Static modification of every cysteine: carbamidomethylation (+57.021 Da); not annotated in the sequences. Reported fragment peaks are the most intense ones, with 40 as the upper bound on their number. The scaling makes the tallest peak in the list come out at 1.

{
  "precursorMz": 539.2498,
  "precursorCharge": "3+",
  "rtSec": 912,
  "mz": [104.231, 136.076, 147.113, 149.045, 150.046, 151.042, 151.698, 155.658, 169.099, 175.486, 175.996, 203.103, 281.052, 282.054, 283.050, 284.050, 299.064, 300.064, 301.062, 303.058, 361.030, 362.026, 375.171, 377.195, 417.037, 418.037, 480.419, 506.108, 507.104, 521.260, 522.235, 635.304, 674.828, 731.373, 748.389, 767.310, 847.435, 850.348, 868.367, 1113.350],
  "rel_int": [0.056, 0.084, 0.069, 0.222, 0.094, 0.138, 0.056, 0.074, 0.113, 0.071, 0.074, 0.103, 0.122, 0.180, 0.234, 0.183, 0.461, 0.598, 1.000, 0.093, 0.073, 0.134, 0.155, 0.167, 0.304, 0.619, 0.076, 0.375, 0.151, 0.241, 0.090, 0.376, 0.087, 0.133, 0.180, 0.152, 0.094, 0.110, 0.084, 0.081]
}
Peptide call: KDMYNDTLNGSTEK
Est. probability: 90%
Matched intensity: 19%
Source protein: KH domain-containing RNA-binding protein QKI (QKI, Q96PU8)
Protein positions: 54-67
Order not shown by the fragments: K1-M3, Y4-D6, G10-E13
Annotated peaks: 136.08 = Imm-Y, 147.11 = y1, 375.17 = b3, 521.26 = y5, 635.30 = y6, 748.39 = y7, 767.31 = b6, 850.35 = b7-H2O, 868.37 = b7

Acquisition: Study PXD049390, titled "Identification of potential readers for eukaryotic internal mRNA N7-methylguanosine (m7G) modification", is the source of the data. The sample was obtained from Homo sapiens. Conditions of this sample: strain: HepG2; material: cell lysate; extract: biotinylated RNA probe streptavidin pull-down; fraction: gel band 06. The protease used was trypsin. Source instrument: Orbitrap Fusion Lumos.